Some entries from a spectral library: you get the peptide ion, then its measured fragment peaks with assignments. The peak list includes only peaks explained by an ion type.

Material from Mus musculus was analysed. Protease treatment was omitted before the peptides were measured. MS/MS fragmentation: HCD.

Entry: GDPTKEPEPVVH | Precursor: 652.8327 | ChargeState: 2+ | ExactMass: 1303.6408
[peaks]
mz 110.072; intensity 310; annotation imm. H
mz 156.077; intensity 999; annotation y1
mz 255.146; intensity 284; annotation y2
mz 371.157; intensity 471; annotation b4
mz 451.268; intensity 139; annotation y4
mz 566.805; intensity 350; annotation y10 2+
mz 628.295; intensity 145; annotation b6
mz 677.364; intensity 263; annotation y6
Certainty: high, 99%

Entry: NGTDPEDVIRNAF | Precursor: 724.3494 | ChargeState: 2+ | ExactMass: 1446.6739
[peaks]
mz 102.056; intensity 288; annotation imm. E
mz 120.082; intensity 999; annotation imm. F
mz 166.087; intensity 184; annotation y1
mz 172.072; intensity 219; annotation b2
mz 255.110; intensity 111; annotation b3-H2O
mz 256.094; intensity 145; annotation b3-NH3
mz 273.120; intensity 110; annotation b3
mz 342.131; intensity 92; annotation int DPE
mz 370.137; intensity 124; annotation b4-H2O
mz 388.148; intensity 125; annotation b4
mz 507.270; intensity 121; annotation y4
mz 530.777; intensity 173; annotation y9 2+
mz 620.354; intensity 91; annotation y5
mz 719.423; intensity 96; annotation y6
mz 1060.546; intensity 554; annotation y9
mz 1175.573; intensity 138; annotation y10
Certainty: high, 99%

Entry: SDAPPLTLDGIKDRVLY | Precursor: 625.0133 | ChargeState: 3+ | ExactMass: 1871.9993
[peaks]
mz 136.076; intensity 147; annotation imm. Y
mz 141.103; intensity 214; annotation int AP-CO
mz 169.098; intensity 130; annotation int AP
mz 175.072; intensity 192; annotation a2
mz 182.082; intensity 62; annotation y1
mz 183.150; intensity 129; annotation int PL-CO
mz 203.067; intensity 646; annotation b2
mz 211.145; intensity 98; annotation int PL
mz 274.104; intensity 187; annotation b3
mz 312.193; intensity 67; annotation int PLT
mz 482.287; intensity 127; annotation y8 2+
mz 533.977; intensity 999; annotation y14 3+
mz 637.358; intensity 75; annotation int PPLTLD
mz 646.867; intensity 127; annotation y11 2+
mz 703.408; intensity 93; annotation y12 2+
mz 751.935; intensity 873; annotation y13 2+
mz 793.459; intensity 96; annotation y6
mz 800.461; intensity 755; annotation y14 2+
mz 835.980; intensity 93; annotation y15 2+
mz 836.482; intensity 105; annotation y15 2+ isotope
mz 963.565; intensity 115; annotation y8
mz 1078.593; intensity 88; annotation y9
mz 1292.724; intensity 68; annotation y11
Certainty: high, 99%